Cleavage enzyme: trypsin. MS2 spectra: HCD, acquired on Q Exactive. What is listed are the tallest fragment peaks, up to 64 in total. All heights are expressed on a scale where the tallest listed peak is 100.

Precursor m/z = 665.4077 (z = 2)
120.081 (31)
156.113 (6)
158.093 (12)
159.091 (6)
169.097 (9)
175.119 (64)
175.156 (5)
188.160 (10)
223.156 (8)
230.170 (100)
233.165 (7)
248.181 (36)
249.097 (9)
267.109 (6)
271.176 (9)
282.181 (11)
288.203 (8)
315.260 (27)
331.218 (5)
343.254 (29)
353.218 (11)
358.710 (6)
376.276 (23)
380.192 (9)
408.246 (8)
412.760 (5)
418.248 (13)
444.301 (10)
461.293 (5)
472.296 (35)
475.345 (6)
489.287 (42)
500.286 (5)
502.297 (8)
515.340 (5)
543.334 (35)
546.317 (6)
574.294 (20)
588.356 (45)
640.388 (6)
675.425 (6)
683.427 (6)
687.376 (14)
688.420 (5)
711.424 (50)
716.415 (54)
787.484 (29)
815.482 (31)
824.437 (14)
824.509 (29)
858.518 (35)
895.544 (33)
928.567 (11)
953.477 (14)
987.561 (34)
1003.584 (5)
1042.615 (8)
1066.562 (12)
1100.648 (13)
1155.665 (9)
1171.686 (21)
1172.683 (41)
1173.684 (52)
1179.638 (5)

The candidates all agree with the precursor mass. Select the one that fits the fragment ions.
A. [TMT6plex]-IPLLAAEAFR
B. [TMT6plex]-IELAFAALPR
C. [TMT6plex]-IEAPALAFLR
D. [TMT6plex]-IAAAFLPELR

The answer is [TMT6plex]-IEAPALAFLR, option C.

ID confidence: 99%
Fragment matches: 120.081 (imm(F)); 158.093 (y1-NH3); 169.097 (internal AP); 175.119 (y1); 230.170 (tag ion); 271.176 (y2-NH3); 282.181 (internal PAL); 288.203 (y2); 315.260 (a1); 343.254 (b1); 353.218 (internal APAL); 418.248 (y3-NH3); 444.301 (a2); 472.296 (b2); 489.287 (y4-NH3); 500.286 (internal PALAF); 515.340 (a3); 543.334 (b3); 640.388 (b4); 683.427 (a5); 711.424 (b5); 787.484 (y7); 824.509 (b6); 858.518 (y8); 895.544 (b7); 987.561 (y9); 1042.615 (b8)